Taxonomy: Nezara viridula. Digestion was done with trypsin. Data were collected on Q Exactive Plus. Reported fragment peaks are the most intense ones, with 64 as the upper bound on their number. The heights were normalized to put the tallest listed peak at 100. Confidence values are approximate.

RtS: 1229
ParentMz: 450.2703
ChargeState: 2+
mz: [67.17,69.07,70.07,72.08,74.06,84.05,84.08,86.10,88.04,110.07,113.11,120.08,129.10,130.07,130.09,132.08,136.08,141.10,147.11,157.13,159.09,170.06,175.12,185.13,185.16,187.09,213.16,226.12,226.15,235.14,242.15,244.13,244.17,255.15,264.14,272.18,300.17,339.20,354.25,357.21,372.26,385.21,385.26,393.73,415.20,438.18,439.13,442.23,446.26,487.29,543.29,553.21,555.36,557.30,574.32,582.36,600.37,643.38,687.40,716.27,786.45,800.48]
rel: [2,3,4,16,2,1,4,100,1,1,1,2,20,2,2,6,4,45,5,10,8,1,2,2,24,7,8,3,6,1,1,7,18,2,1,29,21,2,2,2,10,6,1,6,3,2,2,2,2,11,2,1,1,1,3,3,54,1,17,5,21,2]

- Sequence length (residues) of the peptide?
  A total of 7 residues.

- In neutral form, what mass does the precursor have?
  (m/z − 1.00728) × 2 = 898.526 Da.

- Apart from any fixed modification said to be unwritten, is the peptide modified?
  The answer is no.

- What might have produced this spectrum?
    IWLDKPK (99%)

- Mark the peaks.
  147.11,y1
244.17,y2
372.26,y3
487.29,y4
600.37,y5
786.45,y6
393.73,y6^2
300.17,b2
129.10,y1-H2O
130.09,y1-NH3
226.15,y2-H2O
354.25,y3-H2O
235.14,y4-H2O^2
582.36,y5-H2O
385.21,y6-NH3^2
272.18,a2
385.26,a3
244.13,internal DK
357.21,internal LDK
415.20,internal WLD
543.29,internal WLDK
70.07,immonium P
84.08,immonium K-NH3
86.10,immonium L/I
88.04,immonium D
159.09,immonium W